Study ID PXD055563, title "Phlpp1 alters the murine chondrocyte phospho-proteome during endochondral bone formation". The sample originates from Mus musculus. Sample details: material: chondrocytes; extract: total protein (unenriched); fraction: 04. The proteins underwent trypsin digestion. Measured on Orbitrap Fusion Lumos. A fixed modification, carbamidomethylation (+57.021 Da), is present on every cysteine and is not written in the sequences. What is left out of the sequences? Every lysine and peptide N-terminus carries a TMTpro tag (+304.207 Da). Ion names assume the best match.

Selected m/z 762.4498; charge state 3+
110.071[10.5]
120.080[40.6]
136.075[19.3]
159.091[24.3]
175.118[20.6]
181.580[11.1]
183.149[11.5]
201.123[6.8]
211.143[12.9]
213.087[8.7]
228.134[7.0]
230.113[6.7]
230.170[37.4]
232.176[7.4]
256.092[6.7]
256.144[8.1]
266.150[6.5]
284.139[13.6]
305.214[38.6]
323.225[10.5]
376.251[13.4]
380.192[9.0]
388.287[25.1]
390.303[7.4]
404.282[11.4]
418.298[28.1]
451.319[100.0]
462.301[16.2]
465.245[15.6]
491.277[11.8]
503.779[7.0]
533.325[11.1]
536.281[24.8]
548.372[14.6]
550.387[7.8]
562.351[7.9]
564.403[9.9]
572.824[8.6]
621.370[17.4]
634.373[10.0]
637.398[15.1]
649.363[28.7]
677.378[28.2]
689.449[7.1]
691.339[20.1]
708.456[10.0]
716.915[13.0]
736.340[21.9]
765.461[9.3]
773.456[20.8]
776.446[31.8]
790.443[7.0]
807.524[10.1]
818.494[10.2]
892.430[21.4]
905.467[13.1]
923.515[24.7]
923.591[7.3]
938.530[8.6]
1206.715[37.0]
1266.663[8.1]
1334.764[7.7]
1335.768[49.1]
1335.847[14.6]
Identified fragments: immonium F 120.08; tag ion 305.21; a1 390.30; b1 418.30; y1 451.32; y2 550.39; b3 562.35; b4 677.38; y4 708.46; b5 776.45; y5 807.52; b6 923.52; b9 1266.66
Candidate: LGSDVFTQNVIVGTVK (confident, 99%)
Modifications: only the fixed ones | Chemical formula: C91[13C]14H175N21[15N]4O30 | Calculated monoisotopic mass: 2284.3288 Da | Matched intensity: 31% | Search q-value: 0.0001 | Source protein: Calcium-independent phospholipase A2-gamma (Pnpla8, Q8K1N1) | Protein positions: 503-518 | Protein's organism: Mus musculus | Observed mass: 2284.328 Da | Order not shown by the fragments: G2-S3, T7-N9, V10-I11, G13-T14